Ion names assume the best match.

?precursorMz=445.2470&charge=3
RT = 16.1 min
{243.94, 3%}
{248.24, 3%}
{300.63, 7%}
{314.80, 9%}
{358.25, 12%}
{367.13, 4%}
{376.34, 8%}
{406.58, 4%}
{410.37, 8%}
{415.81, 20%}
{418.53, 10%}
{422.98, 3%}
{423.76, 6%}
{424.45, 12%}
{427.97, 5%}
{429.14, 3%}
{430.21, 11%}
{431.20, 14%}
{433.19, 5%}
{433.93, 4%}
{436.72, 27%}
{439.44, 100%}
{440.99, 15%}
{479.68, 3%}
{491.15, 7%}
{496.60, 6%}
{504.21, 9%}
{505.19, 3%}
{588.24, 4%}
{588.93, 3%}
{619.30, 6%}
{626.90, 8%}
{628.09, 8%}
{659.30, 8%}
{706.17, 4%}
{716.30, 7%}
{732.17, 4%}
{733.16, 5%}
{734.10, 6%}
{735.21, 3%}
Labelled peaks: precursor-H2O 3+ = 439.44, b_5 2+ = 415.81, b_4 2+ = 358.25, b_3 2+ = 314.80, y_2 = 504.21, b_2 = 491.15, y_3 = 619.30, b_6 2+ = 479.68, y_2 isotope = 505.19
Candidates, best first:
1. [TMT6plex]-NFHSDQK[TMT6plex] - near certain, 98%
Modifications: a TMT 6/10/11-plex tag on the N-terminus and a TMT 6/10/11-plex tag on K7; Chemical formula: C53[13C]8H94N14[15N]2O17; Error: -0.0 ppm; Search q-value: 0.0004; From protein: WD repeat-containing protein 75 (Wdr75, Q3U821)

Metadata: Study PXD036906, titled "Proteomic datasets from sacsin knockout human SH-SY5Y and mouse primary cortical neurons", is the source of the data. Source species: Mus musculus. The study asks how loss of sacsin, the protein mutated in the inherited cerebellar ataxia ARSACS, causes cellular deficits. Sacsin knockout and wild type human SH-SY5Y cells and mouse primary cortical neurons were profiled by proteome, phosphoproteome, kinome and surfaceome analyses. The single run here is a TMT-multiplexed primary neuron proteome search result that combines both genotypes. Enzyme: trypsin. Fragmentation was carried out by CID. The fragment scans are low resolution (about ±0.5 m/z).